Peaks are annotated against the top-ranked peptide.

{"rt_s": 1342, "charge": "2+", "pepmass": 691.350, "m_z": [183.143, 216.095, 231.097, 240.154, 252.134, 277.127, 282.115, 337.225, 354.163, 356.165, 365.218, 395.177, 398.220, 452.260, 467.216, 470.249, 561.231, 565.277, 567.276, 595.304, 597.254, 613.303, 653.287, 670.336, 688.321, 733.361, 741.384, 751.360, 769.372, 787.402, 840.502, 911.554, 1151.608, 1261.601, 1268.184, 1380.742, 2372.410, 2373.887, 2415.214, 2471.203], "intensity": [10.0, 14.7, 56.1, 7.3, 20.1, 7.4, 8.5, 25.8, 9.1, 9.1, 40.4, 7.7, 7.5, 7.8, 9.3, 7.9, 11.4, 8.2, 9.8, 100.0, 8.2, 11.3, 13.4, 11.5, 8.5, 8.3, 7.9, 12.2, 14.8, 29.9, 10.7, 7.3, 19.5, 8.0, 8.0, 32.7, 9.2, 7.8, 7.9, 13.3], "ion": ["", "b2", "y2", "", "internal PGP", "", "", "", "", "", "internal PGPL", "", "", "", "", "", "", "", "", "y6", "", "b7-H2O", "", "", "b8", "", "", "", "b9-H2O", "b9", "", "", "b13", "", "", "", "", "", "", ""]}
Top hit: NTTVSGAGVPGPLPD
Probability: 0.90
Close rivals: nothing close
Modifications: none | Explained intensity: 50% | Cleavages seen: 4 of 14 | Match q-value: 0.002 | Taxon: Homo sapiens

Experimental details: Organism of origin: Homo sapiens. Recorded for this sample: run type: fraction series; strain: IHW09043; material: HLA-homozygous B lymphoblastoid cells; medium: RPMI with 15% fetal bovine serum and sodium pyruvate; extract: HLA-DQ-bound peptides (SPVL3 antibody affinity eluate); fraction: RP-HPLC fraction 19. The peptides were measured without protease digestion. Instrument = TripleTOF 5600.